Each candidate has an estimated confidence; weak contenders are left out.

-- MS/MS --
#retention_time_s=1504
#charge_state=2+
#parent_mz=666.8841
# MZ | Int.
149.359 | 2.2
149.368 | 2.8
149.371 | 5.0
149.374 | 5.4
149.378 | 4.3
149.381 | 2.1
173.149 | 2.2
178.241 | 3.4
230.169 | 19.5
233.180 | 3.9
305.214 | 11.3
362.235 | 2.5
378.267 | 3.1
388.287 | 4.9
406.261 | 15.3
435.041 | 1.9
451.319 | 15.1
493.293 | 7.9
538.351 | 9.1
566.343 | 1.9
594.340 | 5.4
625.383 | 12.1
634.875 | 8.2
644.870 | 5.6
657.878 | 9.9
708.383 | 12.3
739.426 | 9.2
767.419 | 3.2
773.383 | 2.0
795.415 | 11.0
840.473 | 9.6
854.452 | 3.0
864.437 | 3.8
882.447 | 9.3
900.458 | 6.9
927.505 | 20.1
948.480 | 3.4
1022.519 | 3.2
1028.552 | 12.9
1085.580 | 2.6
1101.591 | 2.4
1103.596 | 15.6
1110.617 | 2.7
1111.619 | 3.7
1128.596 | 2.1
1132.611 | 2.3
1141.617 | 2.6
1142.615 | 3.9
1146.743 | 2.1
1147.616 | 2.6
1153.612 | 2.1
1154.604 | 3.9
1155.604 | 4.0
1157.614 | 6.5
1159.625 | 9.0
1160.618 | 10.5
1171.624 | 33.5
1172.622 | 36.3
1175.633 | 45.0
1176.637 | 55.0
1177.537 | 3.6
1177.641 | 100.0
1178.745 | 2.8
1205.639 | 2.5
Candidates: {"(tmtpro)-TSTNSSK(tmtpro)": "99%"}
Modified residues: a TMTpro tag on the N-terminus and a TMTpro tag on K7 | Elemental formula: C43[13C]14H99N11[15N]4O20 | Calculated mass: 1331.7542 Da | Precursor mass error: -0.4 ppm | Explained intensity: 27% | Bond coverage: 6 of 6 | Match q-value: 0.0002 | Stretches of unproven order: none
Peak labels: 305.214 whole tag; 378.267 a1; 406.261 b1; 451.319 y1; 493.293 b2; 538.351 y2; 566.343 a3; 594.340 b3; 625.383 y3; 657.878 precursor-H2O++; 708.383 b4; 739.426 y4; 767.419 a5; 795.415 b5; 840.473 y5; 854.452 a6; 864.437 b6-H2O; 882.447 b6; 927.505 y6

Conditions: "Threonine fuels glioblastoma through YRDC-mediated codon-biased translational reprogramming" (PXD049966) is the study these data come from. The sample was prepared from Homo sapiens. Conditions of this sample: strain: GSC456; material: glioblastoma stem cells; health: glioblastoma; fraction: 04. Protein digestion was performed with trypsin. Acquisition details: instrument Orbitrap Fusion Lumos, fragmentation HCD.